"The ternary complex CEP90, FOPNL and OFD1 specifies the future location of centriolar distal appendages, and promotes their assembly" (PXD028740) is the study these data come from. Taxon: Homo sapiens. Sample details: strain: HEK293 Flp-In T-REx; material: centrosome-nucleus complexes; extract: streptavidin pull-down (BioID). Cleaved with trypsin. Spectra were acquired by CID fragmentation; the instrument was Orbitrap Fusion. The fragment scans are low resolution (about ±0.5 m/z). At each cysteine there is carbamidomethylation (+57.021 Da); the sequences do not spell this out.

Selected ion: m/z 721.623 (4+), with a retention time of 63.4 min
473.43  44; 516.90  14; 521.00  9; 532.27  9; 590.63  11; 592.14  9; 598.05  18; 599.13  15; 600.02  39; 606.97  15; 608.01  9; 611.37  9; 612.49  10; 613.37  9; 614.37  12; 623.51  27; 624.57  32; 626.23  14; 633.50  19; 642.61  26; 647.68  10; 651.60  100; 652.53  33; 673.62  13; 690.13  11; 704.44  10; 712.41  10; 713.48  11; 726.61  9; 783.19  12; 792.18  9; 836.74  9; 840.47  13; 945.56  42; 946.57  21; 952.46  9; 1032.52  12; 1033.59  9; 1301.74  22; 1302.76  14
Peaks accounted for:
651.60,y13^2+
473.43,y9^2+
945.56,y9
1301.74,y13
946.57,y9 isotope
633.50,y6
606.97,b12^2+
516.90,y10^2+
1302.76,y13 isotope
840.47,b8
1032.52,y10
783.19,b16-H2O^2+
712.41,b7
1033.59,y10 isotope
726.61,b15-H2O^2+
836.74,y17^2+
792.18,b16^2+
532.27,y5
611.37,b6
Best candidate: KQEGPATQVDSAVGTLPATSPQSTSVQAK
ID confidence: fairly high, 90%
Lower-ranked matches: none in contention
Mods: none; Intensity explained: 54%; Cleavages seen: 9 of 28; Order not shown by the fragments: K1-A6, V9-A12, V13-L16, P17-T19, P21-S23, S25-K29